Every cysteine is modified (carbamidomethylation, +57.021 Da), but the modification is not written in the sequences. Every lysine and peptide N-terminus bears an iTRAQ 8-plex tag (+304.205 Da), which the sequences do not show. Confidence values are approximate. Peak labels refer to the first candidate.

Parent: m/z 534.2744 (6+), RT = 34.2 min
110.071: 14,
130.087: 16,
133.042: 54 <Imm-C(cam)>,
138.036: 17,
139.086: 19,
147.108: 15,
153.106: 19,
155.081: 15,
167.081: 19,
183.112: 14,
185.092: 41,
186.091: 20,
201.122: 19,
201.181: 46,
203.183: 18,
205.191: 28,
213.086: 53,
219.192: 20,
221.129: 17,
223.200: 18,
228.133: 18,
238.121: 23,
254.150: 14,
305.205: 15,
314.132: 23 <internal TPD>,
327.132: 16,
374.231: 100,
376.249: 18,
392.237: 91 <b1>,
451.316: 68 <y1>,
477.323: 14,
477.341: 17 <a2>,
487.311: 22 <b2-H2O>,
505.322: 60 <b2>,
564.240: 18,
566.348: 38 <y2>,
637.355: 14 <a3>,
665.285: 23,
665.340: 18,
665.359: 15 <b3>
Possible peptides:
- SLCPN(deam)GGPGTTVANLDLTTPDTFDK	35%
- SLCPNGGPGTTVAN(deam)LDLTTPDTFDK	5%
- none of these	60%
The doubt is over which residue is modified.
Neutral mass: 3199.603 Da

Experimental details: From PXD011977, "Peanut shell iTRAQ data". The sample was prepared from Arachis hypogaea. Conditions of this sample: run type: fraction series; material: shell; extract: high-pH reversed-phase peptide fraction; itraq channels: mixed treatment conditions. The enzyme used for digestion was trypsin. Acquired on TripleTOF 5600.